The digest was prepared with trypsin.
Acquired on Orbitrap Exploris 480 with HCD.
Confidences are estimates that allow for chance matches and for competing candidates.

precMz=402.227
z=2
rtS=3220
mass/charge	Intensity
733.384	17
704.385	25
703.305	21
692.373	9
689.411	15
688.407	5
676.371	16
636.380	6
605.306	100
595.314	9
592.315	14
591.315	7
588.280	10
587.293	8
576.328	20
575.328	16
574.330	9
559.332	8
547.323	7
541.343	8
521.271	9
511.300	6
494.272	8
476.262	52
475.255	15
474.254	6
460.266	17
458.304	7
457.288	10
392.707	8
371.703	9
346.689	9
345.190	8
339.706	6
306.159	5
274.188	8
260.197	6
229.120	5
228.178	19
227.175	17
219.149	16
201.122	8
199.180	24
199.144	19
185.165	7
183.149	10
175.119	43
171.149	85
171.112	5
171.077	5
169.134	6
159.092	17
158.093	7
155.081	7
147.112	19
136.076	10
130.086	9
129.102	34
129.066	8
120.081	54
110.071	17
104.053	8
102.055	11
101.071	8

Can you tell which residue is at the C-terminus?
That is arginine (R).

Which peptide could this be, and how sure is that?
VVEGLMR, 95%

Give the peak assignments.
102.055 = immonium E | 104.053 = immonium M | 158.093 = y1-17 | 171.149 = a2 | 175.119 = y1 | 199.144 = b2 | 306.159 = y2 | 476.262 = y4 | 587.293 = y5-18 | 588.280 = y5-17 | 605.306 = y5

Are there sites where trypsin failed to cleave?
None present.

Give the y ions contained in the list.
y1, y2, y4 and y5.

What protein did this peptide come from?
Cobalamin synthesis protein (RL4148, Q1MBP6, Rhizobium johnstonii), residues 83 to 89; the same sequence is also encoded elsewhere (other genes: 16).

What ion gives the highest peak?
The ion observed at m/z 605.306 is y5. It represents the last 5 residues (EGLMR), charge 1+.